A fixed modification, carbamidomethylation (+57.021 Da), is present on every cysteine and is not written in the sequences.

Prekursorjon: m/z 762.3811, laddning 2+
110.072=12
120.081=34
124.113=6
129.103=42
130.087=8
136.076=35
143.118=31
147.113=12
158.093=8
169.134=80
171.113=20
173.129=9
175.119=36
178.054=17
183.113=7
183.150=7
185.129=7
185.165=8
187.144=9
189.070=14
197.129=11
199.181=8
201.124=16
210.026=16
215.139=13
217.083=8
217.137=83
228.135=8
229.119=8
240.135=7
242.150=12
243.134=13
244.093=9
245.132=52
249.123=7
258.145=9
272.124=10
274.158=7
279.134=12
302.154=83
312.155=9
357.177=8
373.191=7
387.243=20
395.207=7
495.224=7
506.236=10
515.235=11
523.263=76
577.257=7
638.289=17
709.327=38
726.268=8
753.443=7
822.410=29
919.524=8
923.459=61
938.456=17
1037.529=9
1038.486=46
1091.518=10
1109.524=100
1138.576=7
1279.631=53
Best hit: LMGIADTLADQGYR
ID confidence: confident
PTMs: none; Error: +1.8 ppm; Share of listed intensity explained: 66%; Bonds covered: 11 of 13; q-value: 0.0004; Residues the ladder does not order: L1-M2, G12-Y13
Fragment ions: y10 at 1109.524, b3 at 302.154, a2 at 217.137, y4 at 523.263, y8 at 923.459, y12 at 1279.631, b2 at 245.132, y9 at 1038.486, y6 at 709.327, y1 at 175.119, immonium Y at 136.076, int(GI-CO) at 143.118, y7 at 822.410, int(GI) at 171.113, y5 at 638.289, int(MG) at 189.070, int(TL) at 215.139, int(GIA) at 242.150, int(TL-H2O) at 197.129, y4-NH3 at 506.236, y10-H2O at 1091.518, int(DQ) at 244.093, int(TL-CO) at 187.144, int(DT) at 217.083, y1-NH3 at 158.093, int(GIAD) at 357.177, a3 at 274.158, int(IA) at 185.129, y3 at 395.207, int(MGIA) at 373.191

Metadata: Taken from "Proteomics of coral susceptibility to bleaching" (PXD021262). Coral tissue and skeleton crushed, sonicated in 6 M urea, reduced (TCEP), alkylated (IAA), trypsin digested, C18 desalted with PRTC standard; 90 min 5–35% acetonitrile gradient on 40 cm C18 column, Q Exactive HF, DDA. Sample details: organism: Montipora capitata; material: coral tissue and skeletal matrix. Proteins were proteolysed with trypsin. MS2 fragmentation method: HCD.